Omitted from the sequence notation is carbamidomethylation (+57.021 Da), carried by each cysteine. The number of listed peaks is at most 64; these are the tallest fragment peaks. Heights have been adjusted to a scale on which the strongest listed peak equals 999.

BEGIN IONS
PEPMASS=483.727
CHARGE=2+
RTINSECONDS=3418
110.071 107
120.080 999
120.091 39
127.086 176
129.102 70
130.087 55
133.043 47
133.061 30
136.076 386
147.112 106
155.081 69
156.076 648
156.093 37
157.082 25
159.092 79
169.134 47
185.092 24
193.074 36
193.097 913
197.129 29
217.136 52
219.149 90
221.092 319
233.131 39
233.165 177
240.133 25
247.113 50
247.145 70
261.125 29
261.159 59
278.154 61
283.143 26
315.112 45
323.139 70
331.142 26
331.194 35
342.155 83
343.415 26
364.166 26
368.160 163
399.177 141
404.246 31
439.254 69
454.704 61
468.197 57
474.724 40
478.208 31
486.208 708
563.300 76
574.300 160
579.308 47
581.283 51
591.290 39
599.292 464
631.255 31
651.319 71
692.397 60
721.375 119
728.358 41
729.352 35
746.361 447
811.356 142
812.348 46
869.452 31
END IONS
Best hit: GYFLSGWH (very high, 99%)
PTMs: none
Chemical formula: C48H59N11O11
Calculated monoisotopic mass: 965.4396 Da
Backbone bonds with an ion: 6 of 7
Protein: Ficolin-1 (FCN1, O00602)
Residues: 125-132
Protein's organism: Homo sapiens
Measured neutral mass: 965.439 Da
Stretches of unproven order: G1-Y2
Fragment ions: 110.071 = H immonium, 120.080 = F immonium, 136.076 = Y immonium, 156.076 = y1, 157.082 = y1 isotope, 159.092 = W immonium, 193.097 = a2, 221.092 = b2, 233.165 = int FL-CO, 261.159 = int FL, 331.142 = int SGW, 342.155 = y2, 368.160 = b3, 399.177 = y3, 468.197 = y4-H2O, 474.724 = precursor-H2O++, 486.208 = y4, 581.283 = y5-H2O, 599.292 = y5, 746.361 = y6

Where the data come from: The specimen is from Homo sapiens. Sample conditions: material: colon biopsy tissue; clinical group: severe ulcerative colitis; treatment: none (no infliximab history). Proteins were proteolysed with trypsin. Mass spectrometer: Orbitrap Exploris 480. Fragmentation method: HCD.